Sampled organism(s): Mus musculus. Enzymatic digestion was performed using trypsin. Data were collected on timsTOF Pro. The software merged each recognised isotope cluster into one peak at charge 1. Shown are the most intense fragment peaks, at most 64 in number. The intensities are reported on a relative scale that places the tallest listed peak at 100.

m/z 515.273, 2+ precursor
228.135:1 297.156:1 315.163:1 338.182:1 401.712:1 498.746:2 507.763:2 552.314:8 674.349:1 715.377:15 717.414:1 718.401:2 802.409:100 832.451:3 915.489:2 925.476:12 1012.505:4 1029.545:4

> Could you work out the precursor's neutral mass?
It is 1028.531 Da, since (m/z − 1.00728) × 2 gives that value.

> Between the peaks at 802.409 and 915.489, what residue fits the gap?
The step is 113.080; leucine or isoleucine (L/I) has residue mass 113.084 and matches it.

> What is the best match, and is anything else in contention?
1. NISYK[+86.0368]YR (confidence 90%)

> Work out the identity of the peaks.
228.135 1 b2+
297.156 1 b3-H2O+
315.163 1 b3+
338.182 1 y2+
401.712 1 y5++
498.746 2 ?
507.763 2 ?
552.314 8 y3+
674.349 1 b5-H2O+
715.377 15 y4+
717.414 1 ?
718.401 2 ?
802.409 100 y5+
832.451 3 ?
915.489 2 y6+
925.476 12 ?
1012.505 4 ?
1029.545 4 ?

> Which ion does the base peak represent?
m/z 802.409, ion y5+, the last 5 residues (SYKYR), charge 1+.

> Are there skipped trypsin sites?
It has none.